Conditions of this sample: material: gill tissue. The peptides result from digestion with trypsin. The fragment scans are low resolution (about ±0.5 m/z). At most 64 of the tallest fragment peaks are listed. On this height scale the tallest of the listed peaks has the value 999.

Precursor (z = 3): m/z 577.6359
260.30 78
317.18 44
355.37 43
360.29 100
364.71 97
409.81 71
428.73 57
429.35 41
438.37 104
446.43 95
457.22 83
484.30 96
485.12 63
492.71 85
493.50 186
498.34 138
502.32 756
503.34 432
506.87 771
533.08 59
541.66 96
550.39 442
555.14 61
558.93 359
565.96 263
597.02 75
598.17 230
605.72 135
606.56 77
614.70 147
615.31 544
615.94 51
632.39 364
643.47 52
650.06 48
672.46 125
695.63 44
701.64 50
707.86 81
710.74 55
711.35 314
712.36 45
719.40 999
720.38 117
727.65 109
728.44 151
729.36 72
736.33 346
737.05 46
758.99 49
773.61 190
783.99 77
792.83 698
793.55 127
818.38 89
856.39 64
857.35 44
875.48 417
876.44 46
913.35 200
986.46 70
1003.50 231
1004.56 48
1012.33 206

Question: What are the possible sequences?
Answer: ANMANLIQGVSEGWIK (0.99)

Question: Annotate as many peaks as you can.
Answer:
719.40	y6
506.87	b10^2
502.32	y9^2 or b5
792.83	b15^2
550.39	b11^2
503.34	y4
875.48	y8
632.39	y5
558.93	y10^2
736.33	b14^2
711.35	b7-NH3
1003.50	y9
913.35	b9
773.61	y14^2
493.50	y9-H2O^2
728.44	b7
672.46	y12^2
720.38	y6+i
438.37	y8^2
360.29	y6^2 or a4
364.71	b7^2
484.30	b5-H2O
446.43	y3
818.38	y7
457.22	b9^2
707.86	y13^2
260.30	y2
783.99	b15-H2O^2
729.36	b7+i
409.81	y7^2
856.39	b8
428.73	b8^2
643.47	b13^2
1004.56	y9+i
876.44	y8+i
712.36	b7-NH3+i
857.35	b8+i
317.18	b3

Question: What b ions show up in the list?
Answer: b3, b7, b8, b9, b10, b11, b13, b14 and b15.

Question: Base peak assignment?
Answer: The signal at m/z 719.40 corresponds to y6, namely the last 6 residues (SEGWIK), charge 1+.

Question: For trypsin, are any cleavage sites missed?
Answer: Missed cleavages: none.